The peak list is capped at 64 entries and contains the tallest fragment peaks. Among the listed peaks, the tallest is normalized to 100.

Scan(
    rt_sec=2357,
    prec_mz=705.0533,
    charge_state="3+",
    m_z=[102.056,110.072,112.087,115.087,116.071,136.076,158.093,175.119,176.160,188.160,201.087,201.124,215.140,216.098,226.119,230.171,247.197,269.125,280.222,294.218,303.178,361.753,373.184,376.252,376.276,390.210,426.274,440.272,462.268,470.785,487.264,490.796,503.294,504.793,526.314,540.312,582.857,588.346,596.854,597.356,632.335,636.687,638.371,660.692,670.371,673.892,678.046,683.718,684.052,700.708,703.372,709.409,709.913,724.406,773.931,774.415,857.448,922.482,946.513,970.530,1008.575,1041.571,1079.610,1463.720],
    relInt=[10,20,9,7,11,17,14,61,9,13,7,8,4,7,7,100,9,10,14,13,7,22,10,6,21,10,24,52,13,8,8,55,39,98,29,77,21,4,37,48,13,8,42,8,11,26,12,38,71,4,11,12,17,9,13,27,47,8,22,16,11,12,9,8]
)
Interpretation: [TMT6plex]-K[TMT6plex]YEEALM[Oxidation]AAEISQR
Match confidence: high
Runners-up: none close
Modified residues: a TMT 6/10/11-plex tag on the N-terminus, a TMT 6/10/11-plex tag on K1 and oxidation on M7 | Formula: C86[13C]8H155N21[15N]2O29S | Calculated monoisotopic mass: 2112.1291 Da | Precursor mass error: +4.2 ppm | Intensity explained: 63% | Cleavages seen: 12 of 13 | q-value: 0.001 | Taxon: Mus musculus
Peak assignments: 175.119 [y1], 303.178 [y2], 390.210 [y3], 503.294 [y4], 632.335 [y5], 703.372 [y6], 774.415 [y7], 294.218 [b1^2], 440.272 [b3^2], 1008.575 [b4], 504.793 [b4^2], 1079.610 [b5], 540.312 [b5^2], 596.854 [b6^2], 670.371 [b7^2], 158.093 [y1-NH3], 373.184 [y3-NH3], 857.448 [y8-CH4SO], 970.530 [y9-CH4SO], 1041.571 [y10-CH4SO], 588.346 [b6-NH3^2], 683.718 [parent-CH4SO^3], 102.056 [E immonium], 112.087 [R-NH3 immonium], 136.076 [Y immonium], 230.171 [intact tag], 597.356 [b6^2+i], 684.052 [parent-CH4SO^3+i]

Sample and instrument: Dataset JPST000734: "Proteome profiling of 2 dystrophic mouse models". Taxonomy: Mus musculus. Sample details: strain: C57BL/6 background; material: tibialis anterior muscle; health: mixed: healthy and Duchenne muscular dystrophy models; time: 16 weeks of age; multiplexed genotypes: wild type, mdx, mdx52 (3 mice each); fraction: IEF fraction 67. The protease here was trypsin. The fragmentation method was HCD, and the measurements were made on Q Exactive.